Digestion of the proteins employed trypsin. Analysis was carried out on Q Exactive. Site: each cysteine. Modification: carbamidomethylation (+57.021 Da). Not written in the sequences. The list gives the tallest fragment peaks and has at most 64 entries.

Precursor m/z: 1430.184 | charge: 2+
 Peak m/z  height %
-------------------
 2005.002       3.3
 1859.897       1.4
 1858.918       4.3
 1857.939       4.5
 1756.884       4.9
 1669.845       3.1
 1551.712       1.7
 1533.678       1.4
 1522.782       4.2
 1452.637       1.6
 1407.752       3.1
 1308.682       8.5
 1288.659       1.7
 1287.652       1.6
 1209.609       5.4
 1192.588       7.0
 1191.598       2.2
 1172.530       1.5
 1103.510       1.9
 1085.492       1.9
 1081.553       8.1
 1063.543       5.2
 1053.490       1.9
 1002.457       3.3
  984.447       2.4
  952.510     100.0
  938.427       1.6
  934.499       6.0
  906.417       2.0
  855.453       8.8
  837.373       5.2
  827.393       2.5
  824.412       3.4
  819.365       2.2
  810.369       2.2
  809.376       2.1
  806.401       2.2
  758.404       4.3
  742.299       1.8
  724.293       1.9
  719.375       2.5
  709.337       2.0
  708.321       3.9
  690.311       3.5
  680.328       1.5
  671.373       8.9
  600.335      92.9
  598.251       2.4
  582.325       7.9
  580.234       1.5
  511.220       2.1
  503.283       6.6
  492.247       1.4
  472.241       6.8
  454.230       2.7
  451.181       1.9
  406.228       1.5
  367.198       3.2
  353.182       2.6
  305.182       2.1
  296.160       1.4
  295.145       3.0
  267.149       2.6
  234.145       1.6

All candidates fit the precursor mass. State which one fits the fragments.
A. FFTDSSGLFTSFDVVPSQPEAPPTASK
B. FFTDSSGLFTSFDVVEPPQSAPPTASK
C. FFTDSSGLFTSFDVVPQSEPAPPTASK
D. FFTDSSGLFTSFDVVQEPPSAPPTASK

D
Matching b and y ions: 22 for A, 23 for B, 22 for C and 26 for D.

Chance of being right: 99%
Identified fragments:
mz,ion
234.145,y2
267.149,a2
295.145,b2
296.160,PPT internal
305.182,y3
353.182,PPSA internal
367.198,APPT internal
406.228,y4
451.181,FTDS internal
454.230,VQEP internal
503.283,y5
511.220,b4
582.325,y6-H2O
598.251,b5
600.335,y6
671.373,y7
724.293,b7-H2O
742.299,b7
758.404,y8
837.373,b8-H2O
855.453,y9
934.499,y10-H2O
952.510,y10
984.447,b9-H2O
1002.457,b9
1063.543,y11-H2O
1081.553,y11
1085.492,b10-H2O
1103.510,b10
1172.530,b11-H2O
1191.598,y12-H2O
1192.588,y12-NH3
1209.609,y12
1308.682,y13
1407.752,y14
1452.637,b13
1522.782,y15
1533.678,b14-H2O
1551.712,b14
1669.845,y16
1756.884,y17
1857.939,y18
2005.002,y19